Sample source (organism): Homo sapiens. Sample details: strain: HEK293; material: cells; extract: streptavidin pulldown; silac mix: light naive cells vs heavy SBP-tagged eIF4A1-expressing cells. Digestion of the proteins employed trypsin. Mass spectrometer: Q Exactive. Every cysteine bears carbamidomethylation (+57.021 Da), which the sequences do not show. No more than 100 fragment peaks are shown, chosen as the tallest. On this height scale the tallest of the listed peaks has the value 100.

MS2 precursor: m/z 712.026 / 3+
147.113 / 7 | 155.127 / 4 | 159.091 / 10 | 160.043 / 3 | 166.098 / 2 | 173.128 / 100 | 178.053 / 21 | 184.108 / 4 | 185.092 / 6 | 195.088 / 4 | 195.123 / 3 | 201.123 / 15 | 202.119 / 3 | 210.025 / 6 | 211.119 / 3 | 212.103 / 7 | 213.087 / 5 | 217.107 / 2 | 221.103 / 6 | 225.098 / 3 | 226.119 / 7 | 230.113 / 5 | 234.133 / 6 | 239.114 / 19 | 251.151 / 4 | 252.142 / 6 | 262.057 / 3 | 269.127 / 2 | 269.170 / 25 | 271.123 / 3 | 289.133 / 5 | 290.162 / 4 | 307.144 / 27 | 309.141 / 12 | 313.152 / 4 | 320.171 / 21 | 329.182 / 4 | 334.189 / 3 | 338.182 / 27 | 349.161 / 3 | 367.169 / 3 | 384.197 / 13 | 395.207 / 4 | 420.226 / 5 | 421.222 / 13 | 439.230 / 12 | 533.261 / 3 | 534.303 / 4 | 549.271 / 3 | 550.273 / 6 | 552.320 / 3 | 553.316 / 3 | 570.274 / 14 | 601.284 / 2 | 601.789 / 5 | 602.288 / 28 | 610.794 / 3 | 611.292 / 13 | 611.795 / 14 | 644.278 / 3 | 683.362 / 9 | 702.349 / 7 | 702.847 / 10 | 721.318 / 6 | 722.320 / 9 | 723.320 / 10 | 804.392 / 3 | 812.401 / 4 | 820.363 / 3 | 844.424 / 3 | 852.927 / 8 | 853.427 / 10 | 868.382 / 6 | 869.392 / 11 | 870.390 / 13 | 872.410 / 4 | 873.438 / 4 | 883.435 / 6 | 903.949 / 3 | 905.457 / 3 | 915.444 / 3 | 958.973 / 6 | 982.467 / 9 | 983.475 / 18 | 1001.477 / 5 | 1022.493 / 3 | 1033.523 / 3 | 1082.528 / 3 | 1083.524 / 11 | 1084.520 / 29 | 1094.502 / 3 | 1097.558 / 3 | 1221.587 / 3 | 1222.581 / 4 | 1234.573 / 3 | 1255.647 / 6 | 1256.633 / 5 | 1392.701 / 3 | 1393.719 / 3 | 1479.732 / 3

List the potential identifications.
SIQTPQSHGTLTAELWDNK(+8)
How sure: firm
Other candidates: n/a

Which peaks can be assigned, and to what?
ion	m/z
y1 +K(+8)	155.13
y2 +N	269.17
y3 +D	384.20
y4 +W	570.27
y5 +L	683.36
y6 +E	812.40
y7 +A	883.44
y9 +LT	1097.56
y11 +GT	1255.65
y12 +H	1392.70
y13 +S	1479.73
y14²⁺ +Q	804.39
y15²⁺ +P	852.93
b2 +SI	201.12
b3 +Q	329.18
y2-NH3	252.14
y3-NH3	367.17
y17-NH3²⁺	958.97
a2	173.13
internal-PQS	313.15
imm W	159.09
y15²⁺+i	853.43

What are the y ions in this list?
y1, y2, y3, y4, y5, y6, y7, y9, y11, y12, y13, y14 and y15.

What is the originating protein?
Protein PRRC2C (PRRC2C, Q9Y520), residues 1977 to 1995.